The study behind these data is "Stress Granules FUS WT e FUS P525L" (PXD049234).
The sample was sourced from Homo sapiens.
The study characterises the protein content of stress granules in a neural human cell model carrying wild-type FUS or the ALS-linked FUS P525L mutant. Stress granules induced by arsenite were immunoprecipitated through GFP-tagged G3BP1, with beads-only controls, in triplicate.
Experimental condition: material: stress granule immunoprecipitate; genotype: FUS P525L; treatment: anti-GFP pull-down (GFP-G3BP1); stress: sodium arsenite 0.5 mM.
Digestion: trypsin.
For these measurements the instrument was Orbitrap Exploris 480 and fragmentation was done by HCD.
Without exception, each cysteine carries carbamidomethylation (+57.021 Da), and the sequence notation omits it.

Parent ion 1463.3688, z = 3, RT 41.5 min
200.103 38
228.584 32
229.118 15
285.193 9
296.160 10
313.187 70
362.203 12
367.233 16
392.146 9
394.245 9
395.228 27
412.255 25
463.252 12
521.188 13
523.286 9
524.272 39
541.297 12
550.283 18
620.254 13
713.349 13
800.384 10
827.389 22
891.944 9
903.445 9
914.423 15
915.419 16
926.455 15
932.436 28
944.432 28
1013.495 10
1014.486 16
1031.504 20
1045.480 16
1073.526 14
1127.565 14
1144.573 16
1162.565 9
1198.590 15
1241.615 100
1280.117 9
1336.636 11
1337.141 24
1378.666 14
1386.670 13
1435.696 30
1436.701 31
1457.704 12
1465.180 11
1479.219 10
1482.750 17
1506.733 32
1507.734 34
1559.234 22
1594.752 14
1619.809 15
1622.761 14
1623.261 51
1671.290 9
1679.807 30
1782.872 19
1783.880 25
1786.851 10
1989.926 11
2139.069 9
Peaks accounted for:
b(2)	200.103
int(VE)	229.118
a(3)	285.193
b(3)-NH3	296.160
b(3)	313.187
y(3)	362.203
int(FED)	392.146
b(4)-H2O	394.245
b(4)-NH3	395.228
b(4)	412.255
y(4)	463.252
int(EFED)	521.188
b(5)-H2O	523.286
b(5)-NH3	524.272
b(5)	541.297
y(5)	550.283
y(6)	713.349
b(7)-NH3	800.384
y(7)	827.389
y(16)(2+)	891.944
b(8)-H2O	914.423
b(8)-H2O 13C	915.419
y(8)	926.455
b(8)	932.436
b(9)-H2O	1013.495
b(9)-NH3	1014.486
b(9)	1031.504
y(9)	1073.526
b(10)-NH3	1127.565
y(21)(2+)	1162.565
y(11)	1241.615
y(24)(2+)	1336.636
y(24)(2+) 13C	1337.141
y(12)	1378.666
y(13)	1435.696
y(13) 13C	1436.701
p-NH3(3+)	1457.704
y(14)	1506.733
y(14) 13C	1507.734
y(15)	1619.809
b(30)(2+)	1622.761
b(30)(2+) 13C	1623.261
y(16)	1782.872
y(16) 13C	1783.880
Suggested sequence: QALVEFEDVLGACNAVNYAADNQIYIAGHPAFVNYSTSQK 0.99
Modifications: only the fixed ones
Formula: C195H291N51O63S
Mass error: -0.2 ppm
Matched intensity: 75%
Backbone bonds with an ion: 22 of 39
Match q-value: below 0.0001
From protein: Heterogeneous nuclear ribonucleoprotein L (HNRNPL, P14866)
Location: 139-178
Protein's organism: Homo sapiens
Measured neutral mass: 4387.085 Da